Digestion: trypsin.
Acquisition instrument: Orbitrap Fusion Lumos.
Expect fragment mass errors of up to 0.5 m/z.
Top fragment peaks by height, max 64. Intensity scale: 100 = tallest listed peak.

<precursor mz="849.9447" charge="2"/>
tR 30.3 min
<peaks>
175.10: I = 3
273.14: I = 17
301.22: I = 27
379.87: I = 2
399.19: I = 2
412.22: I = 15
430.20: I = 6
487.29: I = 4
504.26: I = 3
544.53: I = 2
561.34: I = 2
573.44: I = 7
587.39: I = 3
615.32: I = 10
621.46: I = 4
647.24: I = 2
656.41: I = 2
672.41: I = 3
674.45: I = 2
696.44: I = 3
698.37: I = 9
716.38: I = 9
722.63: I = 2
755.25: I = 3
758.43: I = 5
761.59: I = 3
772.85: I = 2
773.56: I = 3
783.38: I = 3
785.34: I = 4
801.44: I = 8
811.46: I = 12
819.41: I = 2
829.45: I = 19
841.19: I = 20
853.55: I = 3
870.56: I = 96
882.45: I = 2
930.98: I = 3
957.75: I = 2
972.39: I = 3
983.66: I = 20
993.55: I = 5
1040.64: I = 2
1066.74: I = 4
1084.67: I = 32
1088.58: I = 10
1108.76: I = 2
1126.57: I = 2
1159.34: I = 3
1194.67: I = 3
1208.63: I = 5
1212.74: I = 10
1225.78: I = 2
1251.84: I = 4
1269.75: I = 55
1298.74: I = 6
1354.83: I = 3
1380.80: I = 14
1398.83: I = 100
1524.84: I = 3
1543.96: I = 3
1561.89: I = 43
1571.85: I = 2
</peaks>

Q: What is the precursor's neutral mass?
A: 1697.875 Da [(m/z − 1.00728) × 2].

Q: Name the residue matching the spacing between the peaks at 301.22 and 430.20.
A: The residue mass of glutamate (E) is 129.04, which matches the gap of 128.98.

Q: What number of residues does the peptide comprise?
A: It has 15 residues.

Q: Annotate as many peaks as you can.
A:
ion	m/z
y1 +R	175.10
y5	573.44
y7 +AE	773.56
y8 +P	870.56
y9 +I	983.66
y10 +T	1084.67
y11 +Q	1212.74
y12 +G	1269.75
y13 +E	1398.83
y14 +Y	1561.89
b2 +HY	301.22
b3 +E	430.20
b4 +G	487.29
b5 +Q	615.32
b6 +T	716.38
b7 +I	829.45
b10 +PAE	1126.57
b14	1524.84
y8-NH3	853.55
y10-H2O	1066.74
y11-H2O	1194.67
y12-H2O	1251.84
y13-H2O	1380.80
y14-H2O	1543.96
b3-H2O	412.22
b6-H2O	698.37
b7-H2O	811.46
a2	273.14
a5	587.39
a7	801.44
prec-H2O²⁺	841.19

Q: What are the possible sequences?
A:
- HYEGQTIPAETIALR	99%

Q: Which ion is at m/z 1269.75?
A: The peak at m/z 1269.75 is assigned to y12, which represents the last 12 residues (GQTIPAETIALR), charge 1+.

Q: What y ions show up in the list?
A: y1, y5, y7, y8, y9, y10, y11, y12, y13 and y14.

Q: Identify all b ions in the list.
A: b2, b3, b4, b5, b6, b7, b10 and b14.